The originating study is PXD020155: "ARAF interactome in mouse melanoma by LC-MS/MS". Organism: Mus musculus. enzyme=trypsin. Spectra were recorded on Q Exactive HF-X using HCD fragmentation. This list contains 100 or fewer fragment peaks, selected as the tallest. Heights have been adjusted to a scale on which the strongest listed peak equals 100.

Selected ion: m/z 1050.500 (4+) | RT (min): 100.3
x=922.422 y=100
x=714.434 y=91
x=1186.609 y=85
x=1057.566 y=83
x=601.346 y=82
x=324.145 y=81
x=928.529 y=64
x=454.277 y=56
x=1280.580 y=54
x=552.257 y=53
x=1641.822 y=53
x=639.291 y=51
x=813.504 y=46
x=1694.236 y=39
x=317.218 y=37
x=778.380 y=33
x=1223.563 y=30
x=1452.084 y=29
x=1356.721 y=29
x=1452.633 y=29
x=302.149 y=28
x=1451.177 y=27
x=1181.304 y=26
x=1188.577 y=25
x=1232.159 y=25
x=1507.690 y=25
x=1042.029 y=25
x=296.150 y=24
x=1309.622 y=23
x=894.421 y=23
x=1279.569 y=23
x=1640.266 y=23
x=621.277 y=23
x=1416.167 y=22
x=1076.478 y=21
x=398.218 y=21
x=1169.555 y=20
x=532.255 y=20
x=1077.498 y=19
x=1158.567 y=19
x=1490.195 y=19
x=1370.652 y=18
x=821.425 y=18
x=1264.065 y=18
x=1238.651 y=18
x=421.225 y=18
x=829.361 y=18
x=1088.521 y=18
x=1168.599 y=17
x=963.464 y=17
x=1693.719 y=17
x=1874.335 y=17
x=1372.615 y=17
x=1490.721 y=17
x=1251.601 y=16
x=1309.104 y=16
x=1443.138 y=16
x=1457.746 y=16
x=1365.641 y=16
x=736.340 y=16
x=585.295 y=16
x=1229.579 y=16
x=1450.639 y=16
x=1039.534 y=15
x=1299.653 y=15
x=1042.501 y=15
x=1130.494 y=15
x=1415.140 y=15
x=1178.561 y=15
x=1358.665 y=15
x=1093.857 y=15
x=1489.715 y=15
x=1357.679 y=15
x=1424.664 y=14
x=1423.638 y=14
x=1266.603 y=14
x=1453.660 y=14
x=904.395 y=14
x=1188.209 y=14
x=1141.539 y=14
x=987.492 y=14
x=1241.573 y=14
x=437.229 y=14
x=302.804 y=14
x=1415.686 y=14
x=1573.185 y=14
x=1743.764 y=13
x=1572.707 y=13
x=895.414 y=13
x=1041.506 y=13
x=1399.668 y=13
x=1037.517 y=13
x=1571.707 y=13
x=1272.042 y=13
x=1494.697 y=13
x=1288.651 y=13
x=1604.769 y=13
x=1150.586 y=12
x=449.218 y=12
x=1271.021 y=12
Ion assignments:
- a2, 296.15
- int PGF, 302.15
- y3, 317.22
- b2, 324.15
- int LFH, 398.22
- b3, 437.23
- int PGFF, 449.22
- y4, 454.28
- b4, 552.26
- y10-NH3²⁺, 585.30
- y5, 601.35
- b5-H2O, 621.28
- b5, 639.29
- y6, 714.43
- b6, 736.34
- y21³⁺, 778.38
- y7, 813.50
- y15²⁺, 821.43
- a7, 894.42
- b7-H2O, 904.40
- b7, 922.42
- y8, 928.53
- y9, 1057.57
- b9, 1076.48
- y21-NH3²⁺, 1158.57
- y10-H2O, 1168.60
- y10, 1186.61
- b10, 1223.56
- b22²⁺, 1279.57
- y12, 1356.72
- b11, 1370.65
- b26²⁺, 1450.64
- b12-H2O, 1453.66
- y13, 1457.75
- b28²⁺, 1571.71
- y15, 1641.82
Putative peptide: HWLDSPWPGFFTLD(-h2o)GQPRSM(ox)TCPSTGLEEDVLFHIGK (confidence 0.30); else HWLDSPWPGFFT(-h2o)LDGQPRSM(ox)TCPSTGLEEDVLFHIGK (confidence 0.20); else HWLDSPWPGFFTLDGQPRSM(ox)T(-h2o)CPSTGLEEDVLFHIGK (confidence 0.15); else HWLDSPWPGFFTLDGQPRS(-h2o)M(ox)TCPSTGLEEDVLFHIGK (confidence 0.10); else other (confidence 0.25)
Too few site-determining ions to place the modification firmly.
Measured neutral mass: 4197.971 Da